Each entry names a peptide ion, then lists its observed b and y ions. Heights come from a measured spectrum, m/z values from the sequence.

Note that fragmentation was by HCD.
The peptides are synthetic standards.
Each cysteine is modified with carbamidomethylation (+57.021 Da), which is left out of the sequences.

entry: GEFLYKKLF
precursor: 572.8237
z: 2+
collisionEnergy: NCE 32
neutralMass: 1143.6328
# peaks
- 166.086	490 (y1)
- 187.071	770 (b2)
- 279.170	220 (y2)
- 334.140	1000 (b3)
- 349.715	60 (y5++)
- 406.257	230 (y6++)
- 407.265	550 (y3)
- 447.224	210 (b4)
- 479.792	800 (y7++)
- 490.284	230 (b8++)
- 535.360	390 (y4)
- 544.313	90 (y8++)
- 610.287	100 (b5)
- 698.424	840 (y5)
- 738.382	20 (b6)
- 811.508	360 (y6)
- 866.477	250 (b7)
- 958.576	180 (y7)
- 979.561	150 (b8)

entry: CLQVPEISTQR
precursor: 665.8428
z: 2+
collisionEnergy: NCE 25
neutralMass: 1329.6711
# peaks
- 274.122	120 (b2)
- 402.181	420 (b3)
- 415.722	40 (y7++)
- 491.257	40 (y4)
- 501.249	200 (b4)
- 604.341	20 (y5)
- 733.384	10 (y6)
- 830.437	1000 (y7)
- 929.505	170 (y8)
- 1057.564	180 (y9)

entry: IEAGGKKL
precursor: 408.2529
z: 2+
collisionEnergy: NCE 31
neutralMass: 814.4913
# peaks
- 132.102	80 (y1)
- 243.134	600 (b2)
- 251.671	30 (y5++)
- 260.197	210 (y2)
- 287.190	70 (y6++)
- 342.706	230 (b7++)
- 351.711	60 (y7++)
- 388.292	50 (y3)
- 445.313	60 (y4)
- 502.335	210 (y5)
- 573.372	1000 (y6)
- 684.404	180 (b7)
- 702.414	620 (y7)